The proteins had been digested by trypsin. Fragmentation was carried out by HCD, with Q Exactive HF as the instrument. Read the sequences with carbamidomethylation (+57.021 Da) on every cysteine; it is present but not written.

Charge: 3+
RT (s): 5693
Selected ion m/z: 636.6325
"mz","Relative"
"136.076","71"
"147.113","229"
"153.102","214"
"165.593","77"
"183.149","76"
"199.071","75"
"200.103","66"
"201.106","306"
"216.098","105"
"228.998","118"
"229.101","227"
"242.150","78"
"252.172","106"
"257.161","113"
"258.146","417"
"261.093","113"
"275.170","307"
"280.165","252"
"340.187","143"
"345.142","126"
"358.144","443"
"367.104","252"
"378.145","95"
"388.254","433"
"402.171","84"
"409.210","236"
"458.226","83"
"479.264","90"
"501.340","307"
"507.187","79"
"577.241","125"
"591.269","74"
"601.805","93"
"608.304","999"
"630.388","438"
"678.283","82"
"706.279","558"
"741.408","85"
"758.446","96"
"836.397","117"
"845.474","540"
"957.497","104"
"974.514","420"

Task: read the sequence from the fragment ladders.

The neutral mass is 1906.876 Da for the 3+ precursor at m/z 636.6325.

In the y series, reading runs from the C-terminus and begins at water plus a proton (19.018):
y1 147.113: +128.095 = K
y2 275.170: +128.057 = Q
y3 388.254: +113.084 = L/I
y4 501.340: +113.086 = L/I
y5 630.388: +129.048 = E
y6 758.446: +128.058 = Q
y7 845.474: +87.028 = S
y8 974.514: +129.040 = E
From the final y ion to the whole peptide (MH+): 933.37 = a stretch of undetermined residues

From a start of one proton (1.007), the b ions read from the N-terminal end:
b2 200.103: +199.096 = a gap that could be A + Q
b3 367.104: +167.001 = S(+79.97)
b5 577.241: +210.137 = a gap that could be L/I + P
b6 706.279: +129.038 = E

The complement of y 974.514 lies 228.10 from b 706.279: a gap that could be D + L/I, or E + V, or M + P, or N + N

Putting the steps together: [199.096]S[+79.9663][210.137]E[228.10]ESQELLQK. This is not a full sequence. L is written for L/I.

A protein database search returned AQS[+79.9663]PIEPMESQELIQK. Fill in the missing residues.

AQ accounts for the 199.096 gap (calc. 199.096).
PI accounts for the 210.137 gap (calc. 210.137).
PM accounts for the 228.10 gap (calc. 228.093).
Calculated mass 1906.875 Da; observed 1906.876 Da.

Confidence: confident, 99%
Peak assignments:
  147.113 y1
  200.103 b2
  201.106 internal-PM-CO
  216.098 internal-SQ
  229.101 internal-PM
  242.150 internal-IQ
  257.161 y2-H2O
  258.146 y2-NH3
  275.170 y2
  340.187 internal-PIE
  345.142 internal-ESQ
  358.144 internal-EPM
  367.104 b3
  378.145 internal-S[+79.9663]PI
  388.254 y3
  458.226 internal-SQEL
  479.264 b5-H3PO4
  501.340 y4
  507.187 internal-S[+79.9663]PIE
  577.241 b5
  601.805 y10²⁺
  608.304 b6-H3PO4
  630.388 y5
  678.283 a6
  706.279 b6
  741.408 y6-NH3
  758.446 y6
  836.397 b8-H3PO4
  845.474 y7
  957.497 y8-NH3
  974.514 y8